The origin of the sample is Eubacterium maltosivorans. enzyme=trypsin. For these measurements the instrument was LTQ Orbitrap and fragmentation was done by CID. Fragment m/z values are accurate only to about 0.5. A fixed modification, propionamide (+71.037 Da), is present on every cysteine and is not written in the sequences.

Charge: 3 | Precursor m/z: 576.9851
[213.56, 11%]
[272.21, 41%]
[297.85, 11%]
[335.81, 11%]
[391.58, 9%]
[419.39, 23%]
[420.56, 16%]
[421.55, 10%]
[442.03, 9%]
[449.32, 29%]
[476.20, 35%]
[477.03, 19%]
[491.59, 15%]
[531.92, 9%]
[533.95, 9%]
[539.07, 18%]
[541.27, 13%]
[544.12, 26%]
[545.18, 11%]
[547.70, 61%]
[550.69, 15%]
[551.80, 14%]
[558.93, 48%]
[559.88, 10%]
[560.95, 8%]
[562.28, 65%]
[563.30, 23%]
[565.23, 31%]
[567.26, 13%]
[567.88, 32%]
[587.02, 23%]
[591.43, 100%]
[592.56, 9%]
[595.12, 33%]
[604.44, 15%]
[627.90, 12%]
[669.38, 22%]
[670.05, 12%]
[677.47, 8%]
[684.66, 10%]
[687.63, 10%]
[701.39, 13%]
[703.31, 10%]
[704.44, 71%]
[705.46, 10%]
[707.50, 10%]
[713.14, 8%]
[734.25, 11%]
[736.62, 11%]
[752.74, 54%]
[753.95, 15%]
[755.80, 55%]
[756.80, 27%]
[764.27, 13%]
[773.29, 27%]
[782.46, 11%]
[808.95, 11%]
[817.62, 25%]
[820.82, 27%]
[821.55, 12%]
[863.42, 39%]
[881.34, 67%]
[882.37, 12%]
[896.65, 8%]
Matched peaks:
* 476.20 = y4
* 604.44 = y5
* 669.38 = b6
* 782.46 = b7
* 755.80 = b13++
* 547.70 = b14+++
Proposed peptide: DKVVNILTELKEQEA (high)
PTMs: none; Error: +1.7 ppm; Matched intensity: 14%; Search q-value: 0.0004; Protein's organism: Eubacterium maltosivorans; Observed mass: 1727.933 Da; Order taken from the database: D1-I6, T8-L10, E12-Q13